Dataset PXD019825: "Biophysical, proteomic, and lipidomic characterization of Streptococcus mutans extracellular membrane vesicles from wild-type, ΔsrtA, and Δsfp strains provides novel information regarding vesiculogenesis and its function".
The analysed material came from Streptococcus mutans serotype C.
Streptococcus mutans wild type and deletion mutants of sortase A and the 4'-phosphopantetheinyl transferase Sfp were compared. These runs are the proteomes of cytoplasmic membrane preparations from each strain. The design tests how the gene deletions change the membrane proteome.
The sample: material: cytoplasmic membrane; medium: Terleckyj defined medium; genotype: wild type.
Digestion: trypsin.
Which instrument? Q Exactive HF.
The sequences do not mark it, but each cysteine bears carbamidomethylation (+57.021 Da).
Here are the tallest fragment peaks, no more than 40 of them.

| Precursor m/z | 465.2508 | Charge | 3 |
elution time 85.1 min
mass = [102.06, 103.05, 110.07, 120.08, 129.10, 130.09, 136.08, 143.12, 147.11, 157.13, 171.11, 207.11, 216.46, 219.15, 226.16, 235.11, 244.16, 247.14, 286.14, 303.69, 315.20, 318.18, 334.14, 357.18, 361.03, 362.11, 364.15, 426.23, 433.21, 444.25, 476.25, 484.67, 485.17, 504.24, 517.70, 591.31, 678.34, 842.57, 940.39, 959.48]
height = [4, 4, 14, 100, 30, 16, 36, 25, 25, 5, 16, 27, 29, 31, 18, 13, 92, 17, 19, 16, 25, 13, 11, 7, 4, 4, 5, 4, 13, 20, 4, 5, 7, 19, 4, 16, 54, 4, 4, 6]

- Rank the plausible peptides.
  FVAVDALSFEAPK, confident, 99%

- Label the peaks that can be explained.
  y1 at 147.11; y2 at 244.16; y3 at 315.20; y4 at 444.25; y5 at 591.31; y6 at 678.34; b2 at 247.14; b3 at 318.18; y1-H2O at 129.10; y1-NH3 at 130.09; y2-H2O at 226.16; y4-H2O at 426.23; y9-H2O at 959.48; a2 at 219.15; int(VA-CO) at 143.12; int(VA) at 171.11; int(SF-CO) at 207.11; int(SF) at 235.11; int(AVD) at 286.14; int(AVDA) at 357.18; int(SFE) at 364.15; imm E at 102.06; imm F at 120.08